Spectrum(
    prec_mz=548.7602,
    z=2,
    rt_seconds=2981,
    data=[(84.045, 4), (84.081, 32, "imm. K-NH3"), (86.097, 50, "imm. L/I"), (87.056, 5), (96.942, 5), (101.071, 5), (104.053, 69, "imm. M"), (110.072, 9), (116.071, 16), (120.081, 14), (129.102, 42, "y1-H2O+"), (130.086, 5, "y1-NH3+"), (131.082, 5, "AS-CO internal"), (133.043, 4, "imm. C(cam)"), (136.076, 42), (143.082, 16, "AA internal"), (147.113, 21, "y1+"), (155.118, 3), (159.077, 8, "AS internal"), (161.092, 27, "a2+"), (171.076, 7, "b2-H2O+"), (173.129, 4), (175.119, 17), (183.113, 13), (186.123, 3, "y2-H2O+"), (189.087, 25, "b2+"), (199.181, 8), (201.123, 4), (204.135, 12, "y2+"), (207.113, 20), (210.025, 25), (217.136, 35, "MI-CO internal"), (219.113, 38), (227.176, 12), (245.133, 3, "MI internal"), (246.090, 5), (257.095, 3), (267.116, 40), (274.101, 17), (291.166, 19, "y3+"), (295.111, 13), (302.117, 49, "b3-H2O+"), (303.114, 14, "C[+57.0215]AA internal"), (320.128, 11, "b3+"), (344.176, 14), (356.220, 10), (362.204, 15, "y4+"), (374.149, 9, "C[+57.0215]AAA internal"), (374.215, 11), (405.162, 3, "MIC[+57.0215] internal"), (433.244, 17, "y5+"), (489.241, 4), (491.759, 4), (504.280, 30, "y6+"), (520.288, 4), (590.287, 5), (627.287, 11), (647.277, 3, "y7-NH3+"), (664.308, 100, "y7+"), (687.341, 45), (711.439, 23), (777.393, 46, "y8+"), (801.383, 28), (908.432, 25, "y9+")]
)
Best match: STMIC[+57.0215]AAASGK
Est. probability: 99%
Modified residues: carbamidomethylation on C5
Calculated mass: 1095.5053 Da
Precursor error: +0.5 ppm
Matched intensity: 59%
Cleavages seen: 9 of 10
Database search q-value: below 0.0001
Residues whose order the peaks leave open: S1-T2

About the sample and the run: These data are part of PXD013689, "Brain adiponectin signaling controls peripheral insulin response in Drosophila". The sample comes from Drosophila melanogaster. Experimental condition: material: whole larvae lysate; extract: anti-Myc immunoprecipitation. The proteins had been digested by trypsin. Note that the instrument was Q Exactive.